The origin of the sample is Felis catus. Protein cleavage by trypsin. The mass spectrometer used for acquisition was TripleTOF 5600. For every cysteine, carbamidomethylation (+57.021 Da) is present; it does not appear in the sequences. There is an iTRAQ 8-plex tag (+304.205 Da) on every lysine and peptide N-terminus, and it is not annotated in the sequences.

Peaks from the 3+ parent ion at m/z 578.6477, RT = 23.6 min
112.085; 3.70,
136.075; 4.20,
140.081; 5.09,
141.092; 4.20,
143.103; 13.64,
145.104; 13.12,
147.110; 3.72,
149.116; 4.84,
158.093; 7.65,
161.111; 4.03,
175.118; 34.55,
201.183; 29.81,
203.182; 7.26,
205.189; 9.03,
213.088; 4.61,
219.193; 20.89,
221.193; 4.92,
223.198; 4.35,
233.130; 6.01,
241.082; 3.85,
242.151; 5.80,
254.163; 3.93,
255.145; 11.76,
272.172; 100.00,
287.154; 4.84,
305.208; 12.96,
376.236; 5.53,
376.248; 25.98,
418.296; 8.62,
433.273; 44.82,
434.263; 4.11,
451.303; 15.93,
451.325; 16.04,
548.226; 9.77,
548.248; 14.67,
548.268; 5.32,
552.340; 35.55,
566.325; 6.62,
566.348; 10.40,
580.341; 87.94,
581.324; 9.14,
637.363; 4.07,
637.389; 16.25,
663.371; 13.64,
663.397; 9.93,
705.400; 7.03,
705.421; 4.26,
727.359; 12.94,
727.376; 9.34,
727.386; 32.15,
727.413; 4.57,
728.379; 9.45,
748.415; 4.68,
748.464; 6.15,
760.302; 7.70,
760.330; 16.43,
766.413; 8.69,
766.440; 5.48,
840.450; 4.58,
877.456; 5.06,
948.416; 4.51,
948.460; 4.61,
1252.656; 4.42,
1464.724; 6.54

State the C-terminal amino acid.
Lysine, symbol K.

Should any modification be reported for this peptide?
Yes. Modification list: oxidation on M4.

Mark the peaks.
376.248	b_1
433.273	b_2
451.325	y_1
552.340	a_3
566.348	y_2
580.341	b_3
637.389	y_3
727.376	b_4
748.415	y_4-H2O
766.413	y_4
840.450	b_5
877.456	y_5-NH3

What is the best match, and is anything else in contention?
AGFM[Oxidation]LQEADK
Assignment confidence: 99%
Other candidates: n/a

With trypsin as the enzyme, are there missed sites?
It has none.

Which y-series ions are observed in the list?
y1, y2, y3 and y4.

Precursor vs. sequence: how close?
Calc. m/z 578.6499, error -3.8 ppm.